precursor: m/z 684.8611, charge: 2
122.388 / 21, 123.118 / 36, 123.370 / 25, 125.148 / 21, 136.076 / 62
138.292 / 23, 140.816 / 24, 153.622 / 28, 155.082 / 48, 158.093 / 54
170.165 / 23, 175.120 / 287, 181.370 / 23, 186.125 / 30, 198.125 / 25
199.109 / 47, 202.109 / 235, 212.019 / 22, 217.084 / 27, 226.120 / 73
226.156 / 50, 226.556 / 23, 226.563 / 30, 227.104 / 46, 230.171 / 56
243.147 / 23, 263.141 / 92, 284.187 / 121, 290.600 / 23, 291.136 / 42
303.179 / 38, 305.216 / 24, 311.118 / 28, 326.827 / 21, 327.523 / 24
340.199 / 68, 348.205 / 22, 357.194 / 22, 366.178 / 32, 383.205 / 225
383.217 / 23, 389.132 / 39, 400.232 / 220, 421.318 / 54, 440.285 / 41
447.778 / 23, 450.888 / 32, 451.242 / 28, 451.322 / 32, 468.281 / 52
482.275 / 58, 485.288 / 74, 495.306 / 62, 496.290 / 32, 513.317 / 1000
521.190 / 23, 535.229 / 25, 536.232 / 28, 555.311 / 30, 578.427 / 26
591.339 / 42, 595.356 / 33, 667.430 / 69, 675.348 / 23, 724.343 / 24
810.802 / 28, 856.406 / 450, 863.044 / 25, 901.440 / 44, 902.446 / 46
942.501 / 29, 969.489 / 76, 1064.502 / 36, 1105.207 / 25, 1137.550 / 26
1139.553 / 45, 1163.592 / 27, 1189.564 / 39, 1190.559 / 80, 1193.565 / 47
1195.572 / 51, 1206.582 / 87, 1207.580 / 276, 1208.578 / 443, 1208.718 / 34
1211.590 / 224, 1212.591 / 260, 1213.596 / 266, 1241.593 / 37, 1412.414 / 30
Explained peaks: y1 = 175.120; y3 = 303.179; y4 = 400.232; y5 = 513.317; y9 = 901.440; b1 = 468.281; b2 = 555.311; b5 = 856.406; b6 = 969.489; y1-17 = 158.093; y4-17 = 383.205; y5-17 = 496.290; a1 = 440.285; int. PGA = 226.120; int. SEGD = 389.132; imm. Y = 136.076; intact tag = 305.216; y9 isotope = 902.446
Sequence: (tmtpro)-YSEGDLPGAR - 0.99
PTMs: a TMTpro tag on the N-terminus; Elemental formula: C53[13C]7H94N14[15N]2O20; Matched intensity: 40%; Cleavages seen: 6 of 9; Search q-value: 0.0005; Stretches of unproven order: E3-D5, G8-A9

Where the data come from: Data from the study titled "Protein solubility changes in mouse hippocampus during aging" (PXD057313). In terms of species, the sample is from Mus musculus. Recorded for this sample: run type: fraction series; material: hippocampus; fraction: 27. The protein sample was treated with trypsin for digestion. Fragmentation was carried out by HCD, with Orbitrap Exploris 480 as the instrument.